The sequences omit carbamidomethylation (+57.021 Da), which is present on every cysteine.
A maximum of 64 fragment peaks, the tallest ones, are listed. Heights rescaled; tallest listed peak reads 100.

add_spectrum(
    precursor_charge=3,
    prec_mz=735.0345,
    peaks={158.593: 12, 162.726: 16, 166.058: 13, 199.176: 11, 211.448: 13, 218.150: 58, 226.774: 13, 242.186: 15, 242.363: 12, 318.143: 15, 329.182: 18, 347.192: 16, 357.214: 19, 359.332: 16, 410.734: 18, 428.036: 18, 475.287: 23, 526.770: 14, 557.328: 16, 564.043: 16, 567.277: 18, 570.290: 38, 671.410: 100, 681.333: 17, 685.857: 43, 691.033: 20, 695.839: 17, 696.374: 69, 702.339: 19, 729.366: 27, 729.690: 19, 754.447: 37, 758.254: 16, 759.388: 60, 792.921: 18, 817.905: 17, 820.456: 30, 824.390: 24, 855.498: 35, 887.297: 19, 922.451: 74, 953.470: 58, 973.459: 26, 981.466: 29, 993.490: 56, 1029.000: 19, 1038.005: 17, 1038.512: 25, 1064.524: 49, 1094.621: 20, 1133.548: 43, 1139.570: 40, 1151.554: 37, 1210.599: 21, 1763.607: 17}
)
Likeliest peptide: KLDTVSDYAASVTT[+79.9663]PVKEAK
Match confidence: 0.98
Alternatives: nothing close
Explained intensity: 64%
Precursor neutral mass: 2202.082 Da
Order not shown by the fragments: T4-V5, S6-D7, T13-T14, P15-V16
Assignments: y(2) = 218.150, y(3) = 347.192, y(4) = 475.287, y(6) = 671.410, y(8) = 953.470, y(9)(2+) = 526.770, y(10) = 1139.570, y(10)(2+) = 570.290, y(11) = 1210.599, y(18)(2+) = 981.466, y(19)(2+) = 1038.005, b(2) = 242.186, b(3) = 357.214, b(5) = 557.328, b(7) = 759.388, b(8) = 922.451, b(9) = 993.490, b(10) = 1064.524, b(11) = 1151.554, b(19)(2+) = 1029.000, y(3)-18 = 329.182, y(7)-98 = 754.447, y(8)-98 = 855.498, b(11)-18 = 1133.548, b(11)-18(2+) = 567.277, precursor-17(3+) = 729.366, precursor-17(3+) M+1 = 729.690, y(19)(2+) M+1 = 1038.512

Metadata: Organisms in this study: Saccharomyces cerevisiae and Homo sapiens. Sample details: extract: phosphopeptides (Fe(III)-IMAC enrichment). Note that the instrument was Orbitrap Fusion Lumos.